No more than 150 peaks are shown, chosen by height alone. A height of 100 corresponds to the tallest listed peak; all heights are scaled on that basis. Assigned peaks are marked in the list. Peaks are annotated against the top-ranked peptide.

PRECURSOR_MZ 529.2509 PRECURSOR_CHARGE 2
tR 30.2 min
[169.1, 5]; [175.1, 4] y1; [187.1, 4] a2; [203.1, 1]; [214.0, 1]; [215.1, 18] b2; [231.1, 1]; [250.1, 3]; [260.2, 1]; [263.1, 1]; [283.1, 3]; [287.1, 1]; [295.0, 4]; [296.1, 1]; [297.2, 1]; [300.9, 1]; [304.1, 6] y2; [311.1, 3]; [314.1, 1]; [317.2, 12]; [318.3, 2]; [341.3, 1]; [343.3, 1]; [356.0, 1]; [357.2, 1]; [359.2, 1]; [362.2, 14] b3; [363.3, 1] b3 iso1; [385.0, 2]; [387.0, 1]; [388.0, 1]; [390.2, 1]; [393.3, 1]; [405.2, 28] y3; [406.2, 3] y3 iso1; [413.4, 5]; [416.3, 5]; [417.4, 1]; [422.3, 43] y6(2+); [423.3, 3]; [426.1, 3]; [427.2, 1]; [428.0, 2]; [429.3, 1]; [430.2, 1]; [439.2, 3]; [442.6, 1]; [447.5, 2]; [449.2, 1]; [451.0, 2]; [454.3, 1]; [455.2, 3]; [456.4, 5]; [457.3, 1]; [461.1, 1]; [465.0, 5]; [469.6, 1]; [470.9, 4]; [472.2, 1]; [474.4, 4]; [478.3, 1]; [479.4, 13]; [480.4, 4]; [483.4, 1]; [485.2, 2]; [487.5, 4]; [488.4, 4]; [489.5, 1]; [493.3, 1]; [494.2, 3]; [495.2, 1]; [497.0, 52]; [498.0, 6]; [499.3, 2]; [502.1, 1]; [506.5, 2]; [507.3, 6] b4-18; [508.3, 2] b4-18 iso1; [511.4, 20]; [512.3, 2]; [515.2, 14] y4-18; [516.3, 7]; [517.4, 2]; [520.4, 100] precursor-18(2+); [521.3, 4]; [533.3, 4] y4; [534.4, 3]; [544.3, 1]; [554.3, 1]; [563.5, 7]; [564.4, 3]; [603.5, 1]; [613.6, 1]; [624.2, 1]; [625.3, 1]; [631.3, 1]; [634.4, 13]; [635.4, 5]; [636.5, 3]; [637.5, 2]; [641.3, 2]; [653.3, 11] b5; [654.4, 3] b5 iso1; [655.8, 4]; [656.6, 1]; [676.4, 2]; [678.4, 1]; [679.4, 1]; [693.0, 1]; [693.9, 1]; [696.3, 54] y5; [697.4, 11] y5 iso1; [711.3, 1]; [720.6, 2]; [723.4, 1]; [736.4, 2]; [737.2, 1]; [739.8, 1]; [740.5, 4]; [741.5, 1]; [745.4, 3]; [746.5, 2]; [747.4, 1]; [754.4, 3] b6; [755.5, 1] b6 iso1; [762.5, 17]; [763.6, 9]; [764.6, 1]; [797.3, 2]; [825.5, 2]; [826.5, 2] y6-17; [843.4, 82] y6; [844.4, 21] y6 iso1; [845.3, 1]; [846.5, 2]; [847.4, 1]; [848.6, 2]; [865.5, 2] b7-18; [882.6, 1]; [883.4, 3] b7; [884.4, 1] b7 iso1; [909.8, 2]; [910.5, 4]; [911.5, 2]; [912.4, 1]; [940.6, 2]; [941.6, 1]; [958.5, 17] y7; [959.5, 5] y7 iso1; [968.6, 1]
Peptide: VDFYQTER (very high)
Modified residues: none | Calculated mass: 1056.4876 Da | Neutral mass: 1056.487 Da

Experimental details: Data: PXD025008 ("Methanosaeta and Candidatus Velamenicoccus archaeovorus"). Sample conditions: run type: fraction series; organism: Methanosaeta and Candidatus Velamenicoccus archaeovorus (enrichment culture); material: cells; medium: methanogenic medium with limonene as carbon source; fraction: gel slice 01. Proteolytic enzyme: trypsin. The mass spectrometer used was LTQ Orbitrap Velos, with CID as the fragmentation method. Fragment tolerance: 0.5 m/z.